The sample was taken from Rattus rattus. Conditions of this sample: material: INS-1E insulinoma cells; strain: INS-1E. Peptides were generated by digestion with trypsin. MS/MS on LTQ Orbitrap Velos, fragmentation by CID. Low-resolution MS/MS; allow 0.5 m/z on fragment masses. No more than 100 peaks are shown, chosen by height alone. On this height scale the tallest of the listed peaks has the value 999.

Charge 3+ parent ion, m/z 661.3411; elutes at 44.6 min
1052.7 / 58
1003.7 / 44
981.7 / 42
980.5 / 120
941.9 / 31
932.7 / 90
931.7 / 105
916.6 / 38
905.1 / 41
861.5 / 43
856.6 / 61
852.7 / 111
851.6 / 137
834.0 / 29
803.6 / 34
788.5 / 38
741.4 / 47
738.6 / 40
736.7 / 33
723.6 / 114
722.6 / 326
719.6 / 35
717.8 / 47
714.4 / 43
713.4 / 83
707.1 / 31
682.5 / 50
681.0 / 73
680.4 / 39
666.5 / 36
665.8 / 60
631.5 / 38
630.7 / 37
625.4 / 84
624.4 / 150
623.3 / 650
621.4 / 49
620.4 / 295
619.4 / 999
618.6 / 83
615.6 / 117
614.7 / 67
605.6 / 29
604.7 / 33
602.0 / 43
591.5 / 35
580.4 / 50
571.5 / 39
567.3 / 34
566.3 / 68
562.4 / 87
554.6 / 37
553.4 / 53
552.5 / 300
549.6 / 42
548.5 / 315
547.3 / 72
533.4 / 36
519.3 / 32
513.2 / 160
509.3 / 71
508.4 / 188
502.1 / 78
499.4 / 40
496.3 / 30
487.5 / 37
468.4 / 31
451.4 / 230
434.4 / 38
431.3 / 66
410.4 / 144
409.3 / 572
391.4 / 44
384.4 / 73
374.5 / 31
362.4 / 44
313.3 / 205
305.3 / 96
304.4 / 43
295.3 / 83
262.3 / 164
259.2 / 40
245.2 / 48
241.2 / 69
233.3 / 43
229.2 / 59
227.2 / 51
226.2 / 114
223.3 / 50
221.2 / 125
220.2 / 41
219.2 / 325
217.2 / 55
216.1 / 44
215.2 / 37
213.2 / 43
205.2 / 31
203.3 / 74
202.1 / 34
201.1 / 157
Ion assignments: {"262.3": "y2", "409.3": "y3", "508.4": "y4", "623.3": "y5", "722.6": "y6", "851.6": "y7", "980.5": "y8", "362.4": "b1", "548.5": "b3", "619.4": "b4", "803.6": "b6", "931.7": "b7", "245.2": "y2-17", "410.4": "y3 iso1", "509.3": "y4 iso1", "549.6": "b3 iso1", "620.4": "b4 iso1", "624.4": "y5 iso1", "723.6": "y6 iso1", "981.7": "y8 iso1"}
Peptide call: [+304.2054]-GSVAPSQAEEVDVFSR (99%)
PTMs: an iTRAQ 8-plex tag on the N-terminus
Bond coverage: 12 of 15
Measured neutral mass: 1981.001 Da